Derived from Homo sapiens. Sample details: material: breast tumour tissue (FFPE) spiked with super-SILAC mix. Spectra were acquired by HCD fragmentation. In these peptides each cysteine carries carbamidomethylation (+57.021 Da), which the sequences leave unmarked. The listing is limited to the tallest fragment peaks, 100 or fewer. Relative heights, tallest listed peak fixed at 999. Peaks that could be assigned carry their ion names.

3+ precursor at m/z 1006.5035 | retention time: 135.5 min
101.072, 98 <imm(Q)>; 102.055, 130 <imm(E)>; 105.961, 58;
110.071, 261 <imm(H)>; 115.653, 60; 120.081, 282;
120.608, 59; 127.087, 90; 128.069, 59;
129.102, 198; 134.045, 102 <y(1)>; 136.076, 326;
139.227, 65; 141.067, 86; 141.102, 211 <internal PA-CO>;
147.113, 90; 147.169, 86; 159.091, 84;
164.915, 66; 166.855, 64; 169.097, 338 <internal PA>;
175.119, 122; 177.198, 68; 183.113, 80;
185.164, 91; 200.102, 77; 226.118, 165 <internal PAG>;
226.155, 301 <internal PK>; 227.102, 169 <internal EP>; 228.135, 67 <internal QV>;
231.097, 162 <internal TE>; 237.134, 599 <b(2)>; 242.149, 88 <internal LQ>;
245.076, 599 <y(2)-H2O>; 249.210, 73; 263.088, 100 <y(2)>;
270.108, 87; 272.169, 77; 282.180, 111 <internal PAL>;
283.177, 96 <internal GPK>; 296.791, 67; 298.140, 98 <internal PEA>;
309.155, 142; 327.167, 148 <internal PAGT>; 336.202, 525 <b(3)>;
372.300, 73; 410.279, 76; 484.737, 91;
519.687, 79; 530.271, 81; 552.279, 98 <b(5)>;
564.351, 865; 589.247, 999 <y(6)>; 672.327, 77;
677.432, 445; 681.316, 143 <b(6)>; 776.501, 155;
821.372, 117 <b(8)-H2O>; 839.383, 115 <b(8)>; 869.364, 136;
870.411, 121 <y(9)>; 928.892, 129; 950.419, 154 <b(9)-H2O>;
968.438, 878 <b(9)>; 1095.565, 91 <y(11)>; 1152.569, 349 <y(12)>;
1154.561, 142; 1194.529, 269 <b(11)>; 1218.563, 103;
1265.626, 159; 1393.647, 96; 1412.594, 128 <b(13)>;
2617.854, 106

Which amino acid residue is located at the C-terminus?
Aspartate (D)

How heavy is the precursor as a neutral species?
3016.489 Da. Working: subtract the proton mass 1.00728 from the m/z, then multiply by 3.

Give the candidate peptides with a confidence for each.
VHVSEEGTEPEAM(ox)LQVLGPKPALPAGTED
Match confidence: very high

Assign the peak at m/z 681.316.
The peak at m/z 681.316 is assigned to b(6), which represents the first 6 residues (VHVSEE), charge 1+.

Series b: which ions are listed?
b2, b3, b5, b6, b8, b9, b11 and b13.